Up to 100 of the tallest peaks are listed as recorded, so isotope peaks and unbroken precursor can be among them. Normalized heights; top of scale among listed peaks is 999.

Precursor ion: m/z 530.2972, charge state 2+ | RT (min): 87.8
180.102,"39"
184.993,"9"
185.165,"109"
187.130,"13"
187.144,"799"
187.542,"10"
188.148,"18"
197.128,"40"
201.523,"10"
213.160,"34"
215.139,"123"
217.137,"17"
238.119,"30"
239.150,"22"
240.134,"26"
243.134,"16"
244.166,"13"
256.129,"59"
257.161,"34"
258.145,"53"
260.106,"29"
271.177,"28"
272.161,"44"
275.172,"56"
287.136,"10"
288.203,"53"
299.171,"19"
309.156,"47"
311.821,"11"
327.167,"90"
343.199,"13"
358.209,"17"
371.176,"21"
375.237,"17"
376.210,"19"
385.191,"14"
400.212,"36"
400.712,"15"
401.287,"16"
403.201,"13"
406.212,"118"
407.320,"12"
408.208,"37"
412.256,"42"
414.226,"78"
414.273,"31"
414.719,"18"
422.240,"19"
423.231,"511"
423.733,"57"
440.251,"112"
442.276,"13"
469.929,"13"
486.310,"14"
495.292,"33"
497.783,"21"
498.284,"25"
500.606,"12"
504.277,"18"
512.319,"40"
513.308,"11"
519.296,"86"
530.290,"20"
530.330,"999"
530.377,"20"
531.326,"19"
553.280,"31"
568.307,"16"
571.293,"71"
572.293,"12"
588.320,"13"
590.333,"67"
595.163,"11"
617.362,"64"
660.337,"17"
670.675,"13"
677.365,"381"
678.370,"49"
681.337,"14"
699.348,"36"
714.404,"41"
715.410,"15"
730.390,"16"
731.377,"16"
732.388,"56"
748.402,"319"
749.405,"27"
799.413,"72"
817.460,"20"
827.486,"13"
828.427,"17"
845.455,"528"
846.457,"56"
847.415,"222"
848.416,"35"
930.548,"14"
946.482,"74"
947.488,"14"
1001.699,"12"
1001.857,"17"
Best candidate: TLPASALMQK, probability 0.99
Modified residues: none | Monoisotopic mass: 1058.5794 Da | Precursor mass error: +0.4 ppm | Intensity explained: 58% | Backbone bonds with an ion: 7 of 9 | From protein: CBS domain protein (CT2044, Q8KAV7) | Observed mass: 1058.580 Da | Order not shown by the fragments: T1-L2, Q9-K10
Peak annotations: 187.144 a2, 188.148 a2 M+1, 197.128 b2-18, 215.139 b2, 238.119 internal PAS-18, 256.129 internal PAS, 257.161 y2-18, 258.145 y2-17, 260.106 internal MQ, 272.161 internal SAL, 275.172 y2, 327.167 internal PASA, 343.199 internal ASAL, 403.201 internal SALM, 406.212 y3, 414.226 y8-18^2, 414.719 y8-17^2, 423.231 y8^2, 423.733 y8^2 M+1, 440.251 internal PASAL, 519.296 y4, 571.293 internal PASALM, 572.293 internal PASALM M+1, 590.333 y5, 660.337 y6-17, 677.365 y6, 678.370 y6 M+1, 730.390 y7-18, 731.377 y7-17, 748.402 y7, 749.405 y7 M+1, 828.427 y8-17, 845.455 y8, 846.457 y8 M+1

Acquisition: The sample material stems from Chlorobaculum tepidum TLS. Sample conditions: material: whole cell lysate; time: 40 hours post incubation. Digested with trypsin. Fragment ions were generated by HCD.